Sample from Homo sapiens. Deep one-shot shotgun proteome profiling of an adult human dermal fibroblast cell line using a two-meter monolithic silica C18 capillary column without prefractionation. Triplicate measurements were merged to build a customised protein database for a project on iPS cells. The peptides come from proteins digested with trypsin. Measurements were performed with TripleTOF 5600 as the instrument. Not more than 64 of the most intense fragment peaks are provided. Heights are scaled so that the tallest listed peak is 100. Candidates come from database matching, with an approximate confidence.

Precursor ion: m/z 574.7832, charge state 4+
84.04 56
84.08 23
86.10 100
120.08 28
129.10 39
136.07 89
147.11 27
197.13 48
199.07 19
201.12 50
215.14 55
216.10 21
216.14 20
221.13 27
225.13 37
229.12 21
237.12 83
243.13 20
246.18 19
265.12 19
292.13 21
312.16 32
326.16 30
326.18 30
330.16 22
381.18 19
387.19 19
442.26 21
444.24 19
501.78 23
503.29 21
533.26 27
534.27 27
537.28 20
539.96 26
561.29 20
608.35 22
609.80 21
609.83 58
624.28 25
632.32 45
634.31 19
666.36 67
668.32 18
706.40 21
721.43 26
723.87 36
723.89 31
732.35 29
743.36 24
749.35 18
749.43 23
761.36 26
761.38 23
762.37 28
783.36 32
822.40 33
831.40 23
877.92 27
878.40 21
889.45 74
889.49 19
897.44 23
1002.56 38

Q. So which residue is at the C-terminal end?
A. K, lysine.

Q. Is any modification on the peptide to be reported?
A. No modifications to list.

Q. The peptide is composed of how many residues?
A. It has 19 residues.

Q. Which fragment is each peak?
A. 84.04 -> immonium E-18, 84.08 -> immonium K-17, 86.10 -> immonium L/I, 129.10 -> y(1)-18, 136.07 -> immonium Y, 147.11 -> y(1), 201.12 -> int. LS, 215.14 -> a(2), 225.13 -> b(2)-18, 237.12 -> int. TY-28, 243.13 -> b(2), 246.18 -> y(2), 265.12 -> int. TY, 326.18 -> b(3)-18, 381.18 -> y(6)(2+), 387.19 -> int. KEE, 501.78 -> y(8)(2+), 503.29 -> y(4), 609.80 -> y(10)(2+), 632.32 -> y(5), 666.36 -> y(11)(2+), 723.87 -> y(12)(2+), 743.36 -> y(6)-18, 749.35 -> b(6), 761.38 -> y(6), 822.40 -> y(14)-18(2+), 831.40 -> y(14)(2+), 889.45 -> y(7), 897.44 -> b(15)(2+), 1002.56 -> y(8)

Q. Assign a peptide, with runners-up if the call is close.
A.
1. ELTYQNTDLSEIKEEEQVK | 0.99

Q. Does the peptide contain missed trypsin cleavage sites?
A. Yes: after K13 (1 in all).

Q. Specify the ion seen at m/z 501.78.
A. m/z 501.78 represents y(8)(2+), namely the last 8 residues (IKEEEQVK), charge 2+.